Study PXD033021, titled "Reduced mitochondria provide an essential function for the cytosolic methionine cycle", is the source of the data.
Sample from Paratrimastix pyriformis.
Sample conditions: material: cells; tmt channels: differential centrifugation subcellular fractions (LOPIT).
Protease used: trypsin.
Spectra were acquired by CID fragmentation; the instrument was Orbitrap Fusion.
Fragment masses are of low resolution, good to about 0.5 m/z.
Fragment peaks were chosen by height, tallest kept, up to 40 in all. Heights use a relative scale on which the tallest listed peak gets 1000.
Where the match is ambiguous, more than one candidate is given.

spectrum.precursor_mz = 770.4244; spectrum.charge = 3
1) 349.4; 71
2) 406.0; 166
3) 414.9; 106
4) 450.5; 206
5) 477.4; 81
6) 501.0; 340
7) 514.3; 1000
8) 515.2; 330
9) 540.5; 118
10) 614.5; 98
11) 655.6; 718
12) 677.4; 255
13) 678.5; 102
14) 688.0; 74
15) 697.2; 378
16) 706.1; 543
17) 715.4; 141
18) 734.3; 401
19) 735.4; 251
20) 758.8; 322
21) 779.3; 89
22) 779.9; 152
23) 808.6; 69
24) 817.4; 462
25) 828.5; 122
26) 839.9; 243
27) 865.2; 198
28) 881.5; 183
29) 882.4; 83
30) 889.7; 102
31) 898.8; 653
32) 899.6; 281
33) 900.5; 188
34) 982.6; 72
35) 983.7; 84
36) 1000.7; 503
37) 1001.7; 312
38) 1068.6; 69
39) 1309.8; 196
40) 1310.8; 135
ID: (tmt)-LATVTLATPETTFGYPEIR
Assignment confidence: high, 99%
Mass error: -0.2 ppm; Explained intensity: 73%; Bonds covered: 8 of 18; Residues whose order the peaks leave open: L1-V4, T5-L6, P9-T12, P16-R19
Identified fragments: y4 at 514.3, y11 2+ at 655.6, b15 2+ at 898.8, y12 2+ or b12-H2O 2+ at 706.1, b8 at 1000.7, b14 2+ at 817.4, y6 at 734.3, b8 2+ at 501.0, y4 isotope at 515.2, b8 isotope at 1001.7, y5 at 677.4, y15-NH3 2+ or y15-H2O 2+ at 839.9, b7 2+ at 450.5, b11-H2O or y11 at 1309.8, y7 at 881.5, b5 or b12 2+ at 715.4, b6 at 828.5, b9-H2O 2+ at 540.5, b6 2+ at 414.9, y5 isotope at 678.5, b15-H2O 2+ or y16-NH3 2+ at 889.7, b4 at 614.5, y7 isotope at 882.4